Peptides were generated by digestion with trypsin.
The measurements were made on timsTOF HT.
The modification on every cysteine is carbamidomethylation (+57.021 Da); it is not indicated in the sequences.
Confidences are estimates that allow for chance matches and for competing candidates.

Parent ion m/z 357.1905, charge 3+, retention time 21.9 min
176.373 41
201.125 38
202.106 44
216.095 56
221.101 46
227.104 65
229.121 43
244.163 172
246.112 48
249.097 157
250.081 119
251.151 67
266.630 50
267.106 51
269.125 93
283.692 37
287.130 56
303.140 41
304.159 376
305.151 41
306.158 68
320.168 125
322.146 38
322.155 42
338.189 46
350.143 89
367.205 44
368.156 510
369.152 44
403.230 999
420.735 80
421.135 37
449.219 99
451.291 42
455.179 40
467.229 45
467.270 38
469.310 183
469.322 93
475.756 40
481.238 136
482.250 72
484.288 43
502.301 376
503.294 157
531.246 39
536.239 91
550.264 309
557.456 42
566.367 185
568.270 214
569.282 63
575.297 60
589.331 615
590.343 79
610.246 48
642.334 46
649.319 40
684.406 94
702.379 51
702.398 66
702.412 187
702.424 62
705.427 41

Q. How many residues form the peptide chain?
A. The peptide is 9 residues long.

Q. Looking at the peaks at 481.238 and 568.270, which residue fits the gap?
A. Delta = 87.032; match: serine (S) (residue mass 87.032).

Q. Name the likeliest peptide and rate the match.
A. TEHISVVER 0.99

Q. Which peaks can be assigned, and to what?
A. y2 304.16 | y3 403.23 | y4 502.30 | y5 589.33 | y6 702.41 | b3 368.16 | b4 481.24 | b5 568.27 | y2-17 287.13 | y4-18 484.29 | y6-18 684.41 | y8-18^2 475.76 | b3-18 350.14 | b5-18 550.26 | int IS 201.13 | int EH-18 249.10 | int HI 251.15 | int EH 267.11

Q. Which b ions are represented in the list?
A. b3, b4 and b5.

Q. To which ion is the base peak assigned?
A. Peak m/z 403.230 -> y3: the last 3 residues (VER), charge 1+.

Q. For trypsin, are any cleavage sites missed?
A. No site was missed.

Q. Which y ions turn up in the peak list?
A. y2, y3, y4, y5 and y6.